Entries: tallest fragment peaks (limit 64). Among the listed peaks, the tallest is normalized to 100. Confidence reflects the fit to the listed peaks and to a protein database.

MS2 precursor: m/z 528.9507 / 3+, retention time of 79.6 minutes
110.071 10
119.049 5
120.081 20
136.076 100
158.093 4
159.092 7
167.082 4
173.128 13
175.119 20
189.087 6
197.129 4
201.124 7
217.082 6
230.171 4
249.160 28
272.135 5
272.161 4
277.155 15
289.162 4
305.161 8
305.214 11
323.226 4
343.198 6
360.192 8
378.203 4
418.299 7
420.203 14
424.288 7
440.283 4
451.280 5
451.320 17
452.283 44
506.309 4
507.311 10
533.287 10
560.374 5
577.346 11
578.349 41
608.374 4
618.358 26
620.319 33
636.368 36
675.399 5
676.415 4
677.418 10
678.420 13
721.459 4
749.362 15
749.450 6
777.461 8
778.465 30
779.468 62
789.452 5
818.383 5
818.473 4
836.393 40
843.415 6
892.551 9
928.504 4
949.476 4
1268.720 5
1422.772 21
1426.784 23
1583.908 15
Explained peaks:
120.081  F immonium
158.093  y1-NH3
175.119  y1
272.135  y2-NH3
289.162  y2
305.214  intact tag
420.203  y3
424.288  a1
452.283  b1
533.287  y4
608.374  a3
618.358  b3-H2O
620.319  y5
636.368  b3
721.459  a4
749.362  y6
749.450  b4
818.383  y7-H2O
818.473  b5-H2O
836.393  y7
949.476  y8
Assignment: (+304.21)-FPSISESLMNR
Certainty: 99%
Close rivals: n/a
Mods: a TMTpro tag on the N-terminus
Formula: C63[13C]7H114N16[15N]2O21S
Calculated mass: 1583.8302 Da
Matched intensity: 36%
Backbone bonds with an ion: 9 of 10
Source protein: Rho guanine nucleotide exchange factor 11 (Arhgef11, Q9ES67)
Location: 247-257
Organism: Rattus norvegicus

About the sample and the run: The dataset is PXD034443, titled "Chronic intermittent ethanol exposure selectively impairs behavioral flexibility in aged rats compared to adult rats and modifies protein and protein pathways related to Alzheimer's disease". The sample originates from Rattus norvegicus. Sample details: material: hippocampus; time: young adult (8 weeks old at start); tmt mix: ethanol gavage and water gavage rats; fraction: 11. For digestion, trypsin was used. Mass spectrometer used: Q Exactive HF.